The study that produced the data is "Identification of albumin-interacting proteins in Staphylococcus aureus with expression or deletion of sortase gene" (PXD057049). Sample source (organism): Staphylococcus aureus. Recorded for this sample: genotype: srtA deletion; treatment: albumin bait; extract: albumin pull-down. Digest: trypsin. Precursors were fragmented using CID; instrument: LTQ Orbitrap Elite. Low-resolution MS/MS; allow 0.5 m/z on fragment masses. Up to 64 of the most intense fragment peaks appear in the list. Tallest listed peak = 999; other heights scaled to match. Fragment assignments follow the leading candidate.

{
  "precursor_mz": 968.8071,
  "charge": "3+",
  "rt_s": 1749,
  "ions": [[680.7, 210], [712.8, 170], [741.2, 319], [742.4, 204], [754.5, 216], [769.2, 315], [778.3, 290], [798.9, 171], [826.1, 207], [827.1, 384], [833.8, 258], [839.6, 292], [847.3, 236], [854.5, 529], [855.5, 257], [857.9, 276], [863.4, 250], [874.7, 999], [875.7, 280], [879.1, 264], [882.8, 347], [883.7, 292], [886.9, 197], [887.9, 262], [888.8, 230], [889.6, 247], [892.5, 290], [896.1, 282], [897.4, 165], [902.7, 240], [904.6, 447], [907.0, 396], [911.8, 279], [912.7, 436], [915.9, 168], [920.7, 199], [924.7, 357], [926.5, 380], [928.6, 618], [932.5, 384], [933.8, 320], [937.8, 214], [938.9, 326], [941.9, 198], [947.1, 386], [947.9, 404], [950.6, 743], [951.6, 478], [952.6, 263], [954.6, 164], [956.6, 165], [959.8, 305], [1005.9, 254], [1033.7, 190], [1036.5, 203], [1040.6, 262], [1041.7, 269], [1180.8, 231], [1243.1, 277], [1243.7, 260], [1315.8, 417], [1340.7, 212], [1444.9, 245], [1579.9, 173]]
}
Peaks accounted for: y25+++ (926.5), b13++ (741.2), y23++ (1243.1), y10+ (1040.6), b15++ (847.3), b20-H2O++ (1036.5), y20++ (1033.7), b14+ (1579.9), y14++ (712.8), b16++ (897.4)
Match: AGEYEDC(+71.04)KDADLVVITAGAPQKPGETR
Match probability: 0.30
Other candidates: -
Measured neutral mass: 2903.399 Da